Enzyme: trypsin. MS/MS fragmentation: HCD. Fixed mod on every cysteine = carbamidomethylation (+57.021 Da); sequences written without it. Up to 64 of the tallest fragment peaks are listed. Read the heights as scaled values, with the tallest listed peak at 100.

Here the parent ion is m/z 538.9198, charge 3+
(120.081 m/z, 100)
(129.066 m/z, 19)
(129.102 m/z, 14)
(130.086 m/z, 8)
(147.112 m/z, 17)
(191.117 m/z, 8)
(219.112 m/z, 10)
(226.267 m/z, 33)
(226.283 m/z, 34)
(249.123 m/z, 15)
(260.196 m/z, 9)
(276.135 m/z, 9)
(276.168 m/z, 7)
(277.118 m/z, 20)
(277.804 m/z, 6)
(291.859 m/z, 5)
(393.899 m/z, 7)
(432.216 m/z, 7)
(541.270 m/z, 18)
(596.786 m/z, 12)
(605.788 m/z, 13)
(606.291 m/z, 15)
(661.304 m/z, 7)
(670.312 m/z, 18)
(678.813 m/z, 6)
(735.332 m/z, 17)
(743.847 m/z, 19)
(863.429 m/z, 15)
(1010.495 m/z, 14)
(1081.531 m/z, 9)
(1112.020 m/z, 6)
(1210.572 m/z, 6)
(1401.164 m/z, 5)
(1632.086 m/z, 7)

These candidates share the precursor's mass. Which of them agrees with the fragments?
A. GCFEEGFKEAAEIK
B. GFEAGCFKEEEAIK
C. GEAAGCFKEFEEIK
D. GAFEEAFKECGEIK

D, sequence GAFEEAFKECGEIK. The number of matched b and y ions is 2 for A, 4 for B, 2 for C and 15 for D.

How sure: very high, 99%
Ion assignments:
mz,ion
147.11,y1
260.20,y2
606.29,y5
735.33,y6
863.43,y7
432.22,y7 2+
1010.50,y8
1081.53,y9
541.27,y9 2+
1210.57,y10
605.79,y10 2+
670.31,y11 2+
743.85,y12 2+
129.07,b2
276.14,b3
129.10,y1-H2O
130.09,y1-NH3
596.79,y10-H2O 2+
661.30,y11-H2O 2+
191.12,internal AF-CO
219.11,internal AF
249.12,internal FE-CO
276.17,internal FK
277.12,internal FE
120.08,imm F